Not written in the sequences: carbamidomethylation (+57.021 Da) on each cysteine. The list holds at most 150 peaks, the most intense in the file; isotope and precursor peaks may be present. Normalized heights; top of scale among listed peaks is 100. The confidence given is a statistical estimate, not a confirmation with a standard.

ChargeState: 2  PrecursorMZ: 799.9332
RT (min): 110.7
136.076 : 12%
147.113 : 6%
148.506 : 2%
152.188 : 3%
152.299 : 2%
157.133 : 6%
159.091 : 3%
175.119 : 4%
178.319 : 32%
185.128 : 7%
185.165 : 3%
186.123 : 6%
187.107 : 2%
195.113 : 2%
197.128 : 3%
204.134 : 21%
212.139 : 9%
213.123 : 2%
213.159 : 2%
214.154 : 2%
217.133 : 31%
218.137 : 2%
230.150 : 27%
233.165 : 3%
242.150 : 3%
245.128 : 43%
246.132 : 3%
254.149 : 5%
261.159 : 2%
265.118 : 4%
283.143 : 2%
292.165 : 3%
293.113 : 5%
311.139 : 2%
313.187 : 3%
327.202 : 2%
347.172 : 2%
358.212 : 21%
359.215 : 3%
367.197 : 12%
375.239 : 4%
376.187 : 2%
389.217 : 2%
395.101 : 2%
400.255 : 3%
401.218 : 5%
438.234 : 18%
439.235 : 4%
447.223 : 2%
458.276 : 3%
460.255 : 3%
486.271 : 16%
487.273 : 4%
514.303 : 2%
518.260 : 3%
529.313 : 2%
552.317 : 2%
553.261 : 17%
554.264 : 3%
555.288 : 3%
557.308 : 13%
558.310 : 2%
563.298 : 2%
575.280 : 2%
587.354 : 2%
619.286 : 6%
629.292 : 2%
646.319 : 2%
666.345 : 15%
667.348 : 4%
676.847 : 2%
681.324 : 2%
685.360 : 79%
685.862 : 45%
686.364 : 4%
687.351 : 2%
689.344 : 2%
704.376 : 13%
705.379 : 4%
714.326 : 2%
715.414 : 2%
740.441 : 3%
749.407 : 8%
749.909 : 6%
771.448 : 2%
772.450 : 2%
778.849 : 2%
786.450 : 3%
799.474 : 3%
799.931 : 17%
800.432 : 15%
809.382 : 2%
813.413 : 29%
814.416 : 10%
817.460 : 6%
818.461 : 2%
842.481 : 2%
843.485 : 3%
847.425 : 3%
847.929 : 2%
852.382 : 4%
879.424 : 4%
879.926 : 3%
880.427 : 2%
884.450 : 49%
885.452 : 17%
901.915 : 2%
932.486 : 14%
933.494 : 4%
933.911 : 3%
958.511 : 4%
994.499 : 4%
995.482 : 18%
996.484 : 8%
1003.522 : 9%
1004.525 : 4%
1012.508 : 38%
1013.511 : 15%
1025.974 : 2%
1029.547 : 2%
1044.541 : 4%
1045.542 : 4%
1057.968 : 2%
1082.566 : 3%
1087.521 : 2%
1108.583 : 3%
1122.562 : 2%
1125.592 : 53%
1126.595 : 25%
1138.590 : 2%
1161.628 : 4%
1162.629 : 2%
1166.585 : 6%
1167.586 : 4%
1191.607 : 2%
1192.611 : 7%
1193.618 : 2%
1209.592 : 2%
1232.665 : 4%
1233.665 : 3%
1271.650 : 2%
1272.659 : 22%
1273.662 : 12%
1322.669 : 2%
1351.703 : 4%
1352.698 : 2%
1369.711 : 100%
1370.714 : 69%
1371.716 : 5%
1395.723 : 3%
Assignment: TKPFLQAFIDAYGK (secure, 99%)
Formula: C77H115N17O20; Backbone bonds with an ion: 13 of 13; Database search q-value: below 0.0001; Precursor neutral mass: 1597.852 Da; Order not fixed by the main ion series: none
Fragment annotation:
1369.711	y12
685.360	y12²⁺
1370.714	y12 iso1
1125.592	y10
884.450	y8
685.862	y12²⁺ iso1
245.128	int(PF)
1012.508	y9
217.133	int(PF-CO)
813.413	y7
230.150	b2
1126.595	y10 iso1
1272.659	y11
358.212	int(PFL)
204.134	y2
995.482	y9-NH3
438.234	y4
885.452	y8 iso1
799.931	prec²⁺
553.261	y5
486.271	int(PFLQ)
800.432	prec²⁺ iso1
1013.511	y9 iso1
666.345	y6
704.376	int(PFLQAF)
557.308	int(PFLQA)
1273.662	y11 iso1
136.076	imm(Y)
367.197	y3
814.416	y7 iso1
212.139	b2-H2O
996.484	y9-NH3 iso1
749.407	y13²⁺
147.113	y1
186.123	y2-H2O
749.909	y13²⁺ iso1
1371.716	y12 iso2
1232.665	b11
439.235	y4 iso1
1161.628	b10
994.499	y9-H2O
705.379	int(PFLQAF) iso1
1351.703	y12-H2O
487.273	int(PFLQ) iso1
686.364	y12²⁺ iso2
667.348	y6 iso1
460.255	int(FLQA)
242.150	int(LQ)
554.264	y5 iso1
1395.723	b12
786.450	b7
359.215	int(PFL) iso1
313.187	int(LQA)
233.165	int(FL-CO)
1233.665	b11 iso1
246.132	int(PF) iso1
447.223	int(AFID)
587.354	b5
214.154	int(LQ-CO)
213.123	b2-NH3
715.414	b6
1162.629	b10 iso1
1352.698	y12-H2O iso1
327.202	b3
376.187	int(FID)
218.137	int(PF-CO) iso1
347.172	int(QAF)
558.310	int(PFLQA) iso1
563.298	y10²⁺
389.217	int(FLQ)
261.159	int(FL)
187.107	y2-NH3
676.847	y12-NH3²⁺

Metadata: The proteins had been digested by trypsin. For these spectra the fragmentation method was HCD.